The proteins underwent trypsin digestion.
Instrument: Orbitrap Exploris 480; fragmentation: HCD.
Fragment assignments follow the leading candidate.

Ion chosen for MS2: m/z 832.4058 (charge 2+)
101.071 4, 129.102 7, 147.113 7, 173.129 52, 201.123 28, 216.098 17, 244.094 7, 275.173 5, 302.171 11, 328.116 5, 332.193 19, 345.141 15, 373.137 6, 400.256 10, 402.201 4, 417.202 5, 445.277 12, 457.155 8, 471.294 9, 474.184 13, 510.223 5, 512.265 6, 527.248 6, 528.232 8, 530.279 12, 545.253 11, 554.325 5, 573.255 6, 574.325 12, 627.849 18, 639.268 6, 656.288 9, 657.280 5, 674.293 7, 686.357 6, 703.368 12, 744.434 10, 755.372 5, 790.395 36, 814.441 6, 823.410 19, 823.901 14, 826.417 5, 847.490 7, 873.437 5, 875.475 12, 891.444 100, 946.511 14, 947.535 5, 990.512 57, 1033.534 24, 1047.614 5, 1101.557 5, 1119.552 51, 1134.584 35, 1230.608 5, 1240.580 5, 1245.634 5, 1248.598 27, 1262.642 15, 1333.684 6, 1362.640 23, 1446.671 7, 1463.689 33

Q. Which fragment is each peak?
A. 147.11 [y1 +K] | 275.17 [y3 +GA] | 332.19 [y4 +G] | 445.28 [y5 +L] | 574.33 [y6 +E] | 703.37 [y7 +E] | 790.40 [y8 +S] | 891.44 [y9 +T] | 990.51 [y10 +V] | 1119.55 [y11 +E] | 1248.60 [y12 +E] | 1362.64 [y13 +N] | 1463.69 [y14 +T] | 201.12 [b2 +TV] | 302.17 [b3 +T] | 545.25 [b5 +NE] | 674.29 [b6 +E] | 1446.67 [b14] | 129.10 [y1-H2O] | 873.44 [y9-H2O] | 1101.56 [y11-H2O] | 527.25 [b5-H2O] | 528.23 [b5-NH3] | 656.29 [b6-H2O] | 657.28 [b6-NH3] | 173.13 [a2] | 823.41 [precursor-H2O++] | 823.90 [precursor-NH3++] | 216.10 [TN internal] | 244.09 [NE internal] | 345.14 [TNE internal] | 373.14 [NEE internal] | 474.18 [TNEE internal]

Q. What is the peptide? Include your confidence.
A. TVTNEEVTSEELGGAK
Posterior probability: 99%